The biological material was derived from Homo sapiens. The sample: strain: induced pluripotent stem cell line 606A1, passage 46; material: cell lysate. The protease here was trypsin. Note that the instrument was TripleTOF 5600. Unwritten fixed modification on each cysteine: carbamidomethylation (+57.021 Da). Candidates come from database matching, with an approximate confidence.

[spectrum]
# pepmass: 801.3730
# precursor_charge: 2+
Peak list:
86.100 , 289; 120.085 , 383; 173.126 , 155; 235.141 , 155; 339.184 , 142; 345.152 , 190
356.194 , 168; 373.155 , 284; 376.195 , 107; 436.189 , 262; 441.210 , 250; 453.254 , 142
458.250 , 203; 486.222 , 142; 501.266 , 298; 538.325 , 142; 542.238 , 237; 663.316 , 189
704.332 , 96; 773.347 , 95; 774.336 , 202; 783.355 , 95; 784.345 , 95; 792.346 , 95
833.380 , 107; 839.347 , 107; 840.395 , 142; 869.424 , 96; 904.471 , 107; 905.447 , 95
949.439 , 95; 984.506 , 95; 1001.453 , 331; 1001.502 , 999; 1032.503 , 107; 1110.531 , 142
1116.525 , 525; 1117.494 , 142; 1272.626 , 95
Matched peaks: y3 +CEK = 436.189, y5 +NL = 663.316, y7 +LQ = 904.471, y8 +P = 1001.502, y8++ = 501.266, y9 +D = 1116.525, b3 +(-17.03)-QNF = 373.155, y6-H2O = 773.347, y6-NH3 = 774.336, y8-NH3 = 984.506, a3 = 345.152, int. LQN = 356.194
Matches:
1. (-17.03)-QNFIDPLQNLCEK: confident
Theoretical neutral mass: 1600.7555 Da | Matched intensity: 45% | Bonds covered: 6 of 12 | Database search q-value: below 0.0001 | Protein: Endophilin-A2 (SH3GL1, Q99961) | Location: 137-149 | Observed mass: 1600.731 Da | Stretches of unproven order: Q1-F3, L7-Q8, N9-L10, C11-K13